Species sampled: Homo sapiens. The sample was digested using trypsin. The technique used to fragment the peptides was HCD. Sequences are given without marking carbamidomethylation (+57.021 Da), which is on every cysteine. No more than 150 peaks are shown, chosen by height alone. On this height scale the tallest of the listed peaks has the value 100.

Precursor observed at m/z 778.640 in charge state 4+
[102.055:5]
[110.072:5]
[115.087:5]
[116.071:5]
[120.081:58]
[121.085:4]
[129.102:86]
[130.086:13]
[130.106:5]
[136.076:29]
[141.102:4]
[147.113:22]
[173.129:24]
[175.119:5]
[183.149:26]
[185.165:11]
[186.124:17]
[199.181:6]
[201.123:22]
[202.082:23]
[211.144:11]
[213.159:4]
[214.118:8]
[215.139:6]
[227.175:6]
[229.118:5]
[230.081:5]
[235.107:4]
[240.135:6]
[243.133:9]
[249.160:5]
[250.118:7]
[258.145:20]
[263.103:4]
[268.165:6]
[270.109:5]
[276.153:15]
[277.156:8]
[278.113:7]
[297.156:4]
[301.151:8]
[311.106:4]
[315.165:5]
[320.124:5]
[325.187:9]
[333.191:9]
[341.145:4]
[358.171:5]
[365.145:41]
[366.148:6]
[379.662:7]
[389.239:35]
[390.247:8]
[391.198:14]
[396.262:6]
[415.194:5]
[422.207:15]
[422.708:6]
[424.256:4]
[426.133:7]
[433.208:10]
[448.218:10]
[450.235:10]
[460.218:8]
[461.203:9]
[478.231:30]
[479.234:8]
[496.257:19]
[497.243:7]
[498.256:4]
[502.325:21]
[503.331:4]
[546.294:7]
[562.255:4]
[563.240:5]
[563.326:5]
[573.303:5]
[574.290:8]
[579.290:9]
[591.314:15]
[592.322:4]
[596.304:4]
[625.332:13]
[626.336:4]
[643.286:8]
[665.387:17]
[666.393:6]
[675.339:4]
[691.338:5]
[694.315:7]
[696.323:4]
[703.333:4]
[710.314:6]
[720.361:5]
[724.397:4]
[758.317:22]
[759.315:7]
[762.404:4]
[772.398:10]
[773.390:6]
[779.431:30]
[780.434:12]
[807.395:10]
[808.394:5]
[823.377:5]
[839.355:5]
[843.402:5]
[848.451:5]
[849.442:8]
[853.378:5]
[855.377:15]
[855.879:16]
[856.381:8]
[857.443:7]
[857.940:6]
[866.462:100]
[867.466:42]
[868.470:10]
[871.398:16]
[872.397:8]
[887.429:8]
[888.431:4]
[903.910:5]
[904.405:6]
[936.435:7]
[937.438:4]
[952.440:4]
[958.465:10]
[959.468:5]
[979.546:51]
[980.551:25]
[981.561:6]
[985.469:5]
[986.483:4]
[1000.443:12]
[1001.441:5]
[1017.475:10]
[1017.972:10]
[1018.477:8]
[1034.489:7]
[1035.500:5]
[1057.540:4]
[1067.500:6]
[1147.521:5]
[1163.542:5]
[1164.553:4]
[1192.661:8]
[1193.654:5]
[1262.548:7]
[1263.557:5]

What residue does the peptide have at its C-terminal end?
Lysine, written K.

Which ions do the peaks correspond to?
866.462  y7+
129.102  y1-H2O+
120.081  F immonium
979.546  y8+
867.466  y7+ iso1
365.145  int SNY
389.239  y3+
478.231  int ISNY
136.076  Y immonium
183.149  int PL-CO
980.551  y8+ iso1
173.129  int IS-CO
202.082  int SN
201.123  int IS
758.317  b6+
147.113  y1+
502.325  y4+
258.145  y2-H2O+
496.257  b4+
186.124  int GK
665.387  y5+
871.398  b7+
855.879  b14++ iso1
855.377  b14++
276.153  y2+
391.198  int DFK
130.086  y1-NH3+
1000.443  b8+
211.144  int PL
185.165  int VI-CO
1017.972  b18++ iso1
448.218  int DFKG
1017.475  b18++
868.470  y7+ iso2
325.187  int PLGG
333.191  b3+
243.133  int IE
579.290  b5-CH4SO+
1192.661  y11+
872.397  b7+ iso1
277.156  int YL
1018.477  b18++ iso2
390.247  y3+ iso1
301.151  int KGD
214.118  int GGV
643.286  b5+
849.442  y7-NH3+
479.234  int ISNY iso1
856.381  b14++ iso2
1262.548  b10+
278.113  int NY
759.315  b6+ iso1
694.315  b6-CH4SO+
250.118  int NY-CO
426.133  int YM(ox)D
379.662  b6++
981.561  y8+ iso2
666.393  y5+ iso1
199.181  int LL-CO
268.165  int PLG
227.175  int LL
904.405  b15++ iso1
215.139  int IE-CO
366.148  int SNY iso1
229.118  int DI
1193.654  y11+ iso1
848.451  y7-H2O+
102.055  E immonium
249.160  int YL-CO
903.910  b15++
1263.557  b10+ iso1
130.106  y1-H2O+ iso1
843.402  a7+
270.109  int GDP
315.165  int ISN
853.378  b7-H2O+
1147.521  b9+
1001.441  b8+ iso1
503.331  y4+ iso1
121.085  F immonium iso1
424.256  int PLGGV
311.106  int YM(ox)
762.404  y6-NH3+
297.156  int ISN-H2O
213.159  int VI
235.107  int FD-CO
263.103  int FD

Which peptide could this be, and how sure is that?
1) FGKYM(ox)DIEFDFKGDPLGGVISNYLLEK: secure, 99%

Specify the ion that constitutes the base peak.
m/z 866.462 is y7+: the last 7 residues (SNYLLEK), charge 1+.

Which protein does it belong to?
Unconventional myosin-Ib (MYO1B, O43795), residues 166 to 192.

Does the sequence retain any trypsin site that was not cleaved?
Total missed: 2 (after K3 and K12).